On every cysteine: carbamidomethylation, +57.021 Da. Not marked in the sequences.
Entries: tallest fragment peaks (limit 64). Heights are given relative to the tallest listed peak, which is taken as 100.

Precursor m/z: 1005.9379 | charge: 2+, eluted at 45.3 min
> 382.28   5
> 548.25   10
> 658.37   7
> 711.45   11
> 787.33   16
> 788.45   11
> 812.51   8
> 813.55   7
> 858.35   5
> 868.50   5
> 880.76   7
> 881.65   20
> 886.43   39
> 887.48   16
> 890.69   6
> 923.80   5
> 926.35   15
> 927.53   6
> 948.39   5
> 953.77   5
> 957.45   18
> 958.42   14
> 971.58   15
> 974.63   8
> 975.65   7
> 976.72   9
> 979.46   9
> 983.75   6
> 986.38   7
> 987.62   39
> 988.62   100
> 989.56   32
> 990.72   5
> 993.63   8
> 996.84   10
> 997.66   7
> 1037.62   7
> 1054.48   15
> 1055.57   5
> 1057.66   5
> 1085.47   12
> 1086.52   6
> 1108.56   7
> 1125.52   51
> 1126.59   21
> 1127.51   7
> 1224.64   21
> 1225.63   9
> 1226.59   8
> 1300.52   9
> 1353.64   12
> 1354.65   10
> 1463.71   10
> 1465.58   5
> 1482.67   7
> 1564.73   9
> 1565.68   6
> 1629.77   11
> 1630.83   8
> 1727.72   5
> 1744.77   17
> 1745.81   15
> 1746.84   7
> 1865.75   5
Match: HEDFEEVAQNTYTNADK
Confidence: 99%
Other candidates: none
Modified residues: none
Calculated mass: 2009.8603 Da
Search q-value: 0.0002
Species: Mus musculus
Fragment ions:
382.28	b3
548.25	y5
658.37	b5
711.45	y6
787.33	b6
812.51	y7
858.35	a7
868.50	b7-H2O
886.43	b7
887.48	b7 13C
926.35	y8
927.53	y8 13C
957.45	b8
996.84	precursor-H2O++
1037.62	y9-NH3
1054.48	y9
1055.57	y9 13C
1085.47	b9
1086.52	b9 13C
1108.56	y10-NH3
1125.52	y10
1126.59	y10 13C
1224.64	y11
1225.63	y11 13C
1300.52	b11
1353.64	y12
1354.65	y12 13C
1463.71	b12
1465.58	y13-NH3
1482.67	y13
1564.73	b13
1565.68	b13 13C
1629.77	y14
1630.83	y14 13C
1727.72	y15-NH3
1744.77	y15
1745.81	y15 13C

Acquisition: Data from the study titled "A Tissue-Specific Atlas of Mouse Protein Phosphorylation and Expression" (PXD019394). The specimen is from Mus musculus. Conditions of this sample: run type: fraction series; material: brain; extract: whole proteome, in-gel tryptic digest; fraction: 2. Proteins were proteolysed with trypsin. Recorded with CID fragmentation (instrument: LTQ Orbitrap). Low-resolution MS/MS; allow 0.5 m/z on fragment masses.